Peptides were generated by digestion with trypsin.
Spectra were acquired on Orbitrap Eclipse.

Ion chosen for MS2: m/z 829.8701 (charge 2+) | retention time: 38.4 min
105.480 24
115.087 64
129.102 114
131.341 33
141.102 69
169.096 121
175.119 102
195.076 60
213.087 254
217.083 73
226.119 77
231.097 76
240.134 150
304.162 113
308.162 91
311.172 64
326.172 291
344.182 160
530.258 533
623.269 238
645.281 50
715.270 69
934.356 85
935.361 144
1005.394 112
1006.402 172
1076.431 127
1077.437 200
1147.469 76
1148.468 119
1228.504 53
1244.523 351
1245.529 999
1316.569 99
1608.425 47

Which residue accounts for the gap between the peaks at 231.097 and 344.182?
A residue mass of 113.084, that of leucine or isoleucine (L/I), matches the observed gap of 113.085.

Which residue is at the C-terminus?
Arginine, written R.

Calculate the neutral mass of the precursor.
With 1.00728 as the proton mass, (m/z − 1.00728) × 2 = 1657.726 Da.

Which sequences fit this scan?
ETLAPAAAC(cam)EDPEER (99%)

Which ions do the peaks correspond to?
141.102: int AP-CO
169.096: int AP
175.119: y1
213.087: b2-H2O
231.097: b2
240.134: int APA
304.162: y2
311.172: int APAA
326.172: b3-H2O
344.182: b3
530.258: y4
645.281: y5
934.356: y7
1005.394: y8
1076.431: y9
1147.469: y10
1244.523: y11

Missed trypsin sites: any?
No missed sites.

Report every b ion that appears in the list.
b2 and b3.

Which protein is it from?
Uncharacterized protein (TGME49_270750, S8GIW8), residues 746 to 760.

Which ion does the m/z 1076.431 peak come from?
Ion: y9. m/z: 1076.431. Corresponds to the last 9 residues (AACEDPEER), charge 1+.